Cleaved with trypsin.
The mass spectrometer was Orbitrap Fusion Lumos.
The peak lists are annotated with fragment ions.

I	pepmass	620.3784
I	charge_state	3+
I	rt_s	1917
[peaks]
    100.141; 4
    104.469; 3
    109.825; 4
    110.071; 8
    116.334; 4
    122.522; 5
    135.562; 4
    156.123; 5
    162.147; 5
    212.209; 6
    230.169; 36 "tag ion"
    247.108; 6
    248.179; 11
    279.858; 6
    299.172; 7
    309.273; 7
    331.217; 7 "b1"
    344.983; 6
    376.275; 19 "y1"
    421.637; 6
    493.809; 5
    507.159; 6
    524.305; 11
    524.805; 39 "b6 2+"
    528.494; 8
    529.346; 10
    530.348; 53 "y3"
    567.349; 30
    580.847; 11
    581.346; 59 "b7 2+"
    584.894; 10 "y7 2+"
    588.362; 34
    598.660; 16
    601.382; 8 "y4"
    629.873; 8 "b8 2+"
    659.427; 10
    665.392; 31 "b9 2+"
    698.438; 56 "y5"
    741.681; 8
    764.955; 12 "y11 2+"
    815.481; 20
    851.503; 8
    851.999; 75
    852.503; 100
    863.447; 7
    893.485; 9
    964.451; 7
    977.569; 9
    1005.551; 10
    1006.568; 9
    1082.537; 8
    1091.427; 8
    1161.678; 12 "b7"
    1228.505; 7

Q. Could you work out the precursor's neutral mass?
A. 1858.113 Da. Working: subtract the proton mass 1.00728 from the m/z, then multiply by 3.

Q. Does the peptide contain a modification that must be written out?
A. Yes, as follows: a TMT 6/10/11-plex tag on the N-terminus, a TMT 6/10/11-plex tag on K6 and a TMT 6/10/11-plex tag on K12.

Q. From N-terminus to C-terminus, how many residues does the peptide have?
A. 12 residues.

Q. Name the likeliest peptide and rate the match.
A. [TMT6plex]-TSGSEK[TMT6plex]LPAPGK[TMT6plex]
Certainty: confident, 99%
Competing matches: none close

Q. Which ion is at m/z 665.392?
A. m/z 665.392 represents b9 2+, namely the first 9 residues (TSGSEKLPA), charge 2+.

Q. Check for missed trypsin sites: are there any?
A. 1 missed, following K6.